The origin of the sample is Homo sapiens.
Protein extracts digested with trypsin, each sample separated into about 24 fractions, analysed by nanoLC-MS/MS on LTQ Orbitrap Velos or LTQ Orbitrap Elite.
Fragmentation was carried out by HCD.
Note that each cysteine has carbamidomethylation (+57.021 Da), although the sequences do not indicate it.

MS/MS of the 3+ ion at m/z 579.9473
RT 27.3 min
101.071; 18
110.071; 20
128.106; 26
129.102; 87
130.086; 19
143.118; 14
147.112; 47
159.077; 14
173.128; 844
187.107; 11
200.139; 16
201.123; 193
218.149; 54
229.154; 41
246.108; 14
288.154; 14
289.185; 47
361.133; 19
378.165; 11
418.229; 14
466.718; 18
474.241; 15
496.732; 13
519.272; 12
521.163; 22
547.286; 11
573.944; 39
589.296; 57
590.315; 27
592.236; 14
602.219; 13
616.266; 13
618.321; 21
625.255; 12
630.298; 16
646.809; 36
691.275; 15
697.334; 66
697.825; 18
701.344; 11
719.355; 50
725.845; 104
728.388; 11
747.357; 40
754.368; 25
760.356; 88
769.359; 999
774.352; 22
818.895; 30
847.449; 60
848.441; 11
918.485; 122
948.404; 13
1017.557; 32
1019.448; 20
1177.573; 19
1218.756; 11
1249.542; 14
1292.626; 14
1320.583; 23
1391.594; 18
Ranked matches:
  TVSGTDCVAKEATEAAK (99%)
Elemental formula: C70H120N20O29S; Calculated mass: 1736.8251 Da; Matched intensity: 85%; Bond coverage: 16 of 16; Organism: Homo sapiens; Measured neutral mass: 1736.820 Da; Stretches of unproven order: none
Peak annotations: 147.112 y(1); 218.149 y(2); 289.185 y(3); 418.229 y(4); 519.272 y(5); 590.315 y(6); 719.355 y(7); 847.449 y(8); 918.485 y(9); 1017.557 y(10); 1177.573 y(11); 589.296 y(11)^2; 646.809 y(12)^2; 697.334 y(13)^2; 725.845 y(14)^2; 769.359 y(15)^2; 818.895 y(16)^2; 201.123 b(2); 288.154 b(3); 129.102 y(1)-18; 130.086 y(1)-17; 200.139 y(2)-18; 701.344 y(7)-18; 760.356 y(15)-18^2; 173.128 a(2); 573.944 parent-18^3; 159.077 GT internal; 187.107 VS internal; 246.108 SGT internal; 361.133 SGTD internal